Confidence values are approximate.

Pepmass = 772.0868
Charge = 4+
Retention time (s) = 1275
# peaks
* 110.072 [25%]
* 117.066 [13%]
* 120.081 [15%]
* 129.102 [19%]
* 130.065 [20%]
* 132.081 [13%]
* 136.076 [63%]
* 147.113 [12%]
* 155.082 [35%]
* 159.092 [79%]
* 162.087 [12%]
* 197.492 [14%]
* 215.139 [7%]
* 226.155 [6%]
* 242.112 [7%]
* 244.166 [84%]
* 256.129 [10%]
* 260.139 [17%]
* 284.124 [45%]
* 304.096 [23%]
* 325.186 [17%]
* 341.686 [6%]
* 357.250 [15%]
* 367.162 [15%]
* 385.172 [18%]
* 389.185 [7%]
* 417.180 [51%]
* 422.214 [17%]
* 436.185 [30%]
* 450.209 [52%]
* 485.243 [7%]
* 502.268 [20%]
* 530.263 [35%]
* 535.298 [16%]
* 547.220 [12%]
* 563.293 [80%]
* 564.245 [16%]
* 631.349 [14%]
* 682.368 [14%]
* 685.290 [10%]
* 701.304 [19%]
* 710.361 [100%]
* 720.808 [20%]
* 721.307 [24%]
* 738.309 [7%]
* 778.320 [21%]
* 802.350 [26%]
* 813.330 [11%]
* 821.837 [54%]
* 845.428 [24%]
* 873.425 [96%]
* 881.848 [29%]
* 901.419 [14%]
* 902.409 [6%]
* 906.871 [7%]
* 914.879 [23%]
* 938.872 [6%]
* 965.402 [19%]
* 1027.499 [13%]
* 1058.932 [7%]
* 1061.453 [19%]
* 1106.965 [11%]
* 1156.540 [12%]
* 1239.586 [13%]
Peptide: [Carbamidomethyl]-SPAHLFYPGETWSDAGNHC[Carbamidomethyl]VTHQC[Carbamidomethyl]EK
Certainty: 45%
Alternative assignments: SPAH[Carbamidomethyl]LFYPGETWSDAGNHC[Carbamidomethyl]VTHQC[Carbamidomethyl]EK - 30%; something unlisted - 25%
The doubt is over which residue is modified.
Explained peaks (first sequence):
| m/z | ion |
|---|---|
| 710.361 | b6 |
| 873.425 | b7 |
| 563.293 | b5 |
| 159.092 | W immonium |
| 136.076 | Y immonium |
| 821.837 | y14^2 |
| 450.209 | b4 |
| 284.124 | internal-PGE |
| 155.082 | internal-PG |
| 436.185 | y3 |
| 802.350 | y6 |
| 110.072 | H immonium |
| 721.307 | y12^2 iso1 |
| 845.428 | a7 |
| 914.879 | y15^2 |
| 778.320 | y13^2 |
| 720.808 | y12^2 |
| 1061.453 | y8 |
| 701.304 | y5 |
| 965.402 | y16^2 |
| 129.102 | y1-H2O |
| 385.172 | internal-PGET |
| 422.214 | a4 |
| 535.298 | a5 |
| 564.245 | y4 |
| 120.081 | F immonium |
| 682.368 | a6 |
| 901.419 | y7 |
| 1239.586 | b11-H2O |
| 117.066 | a1 |
| 1027.499 | b9 |
| 147.113 | y1 |
| 1156.540 | b10 |
| 547.220 | y4-NH3 |
| 1106.965 | y19^2 |
| 813.330 | y14-NH3^2 |
| 685.290 | y11^2 |
| 738.309 | y19^3 |
| 242.112 | b2 |

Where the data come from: The analysed material came from Homo sapiens. Conditions of this sample: material: sputum. Digestion protease: trypsin. Instrument: Q Exactive HF.